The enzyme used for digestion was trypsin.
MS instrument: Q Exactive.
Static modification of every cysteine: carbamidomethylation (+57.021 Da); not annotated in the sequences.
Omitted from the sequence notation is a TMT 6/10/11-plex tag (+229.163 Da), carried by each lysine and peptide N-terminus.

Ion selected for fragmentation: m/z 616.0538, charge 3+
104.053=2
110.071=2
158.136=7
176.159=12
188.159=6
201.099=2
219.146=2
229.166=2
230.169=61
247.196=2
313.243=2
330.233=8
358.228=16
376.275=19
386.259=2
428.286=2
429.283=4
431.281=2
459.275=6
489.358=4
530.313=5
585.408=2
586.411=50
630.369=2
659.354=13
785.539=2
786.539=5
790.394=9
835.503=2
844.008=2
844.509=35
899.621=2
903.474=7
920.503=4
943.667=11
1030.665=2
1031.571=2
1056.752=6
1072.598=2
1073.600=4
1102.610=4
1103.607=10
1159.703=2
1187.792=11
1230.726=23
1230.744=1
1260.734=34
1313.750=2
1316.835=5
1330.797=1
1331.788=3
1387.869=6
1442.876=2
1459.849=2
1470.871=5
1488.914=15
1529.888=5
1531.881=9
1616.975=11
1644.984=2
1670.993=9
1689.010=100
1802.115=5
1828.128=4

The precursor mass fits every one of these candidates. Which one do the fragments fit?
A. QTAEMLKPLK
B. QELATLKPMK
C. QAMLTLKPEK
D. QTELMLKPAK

Choice A, QTAEMLKPLK.

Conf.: 0.99
Fragment ions: 376.275 -> y1, 489.358 -> y2, 586.411 -> y3, 943.667 -> y4, 1056.752 -> y5, 1187.792 -> y6, 1316.835 -> y7, 1387.869 -> y8, 1488.914 -> y9, 358.228 -> b1, 459.275 -> b2, 530.313 -> b3, 659.354 -> b4, 790.394 -> b5, 903.474 -> b6, 1260.734 -> b7, 1470.871 -> b9, 330.233 -> a1, 431.281 -> a2, 1442.876 -> a9, 104.053 -> immonium M, 230.169 -> tag ion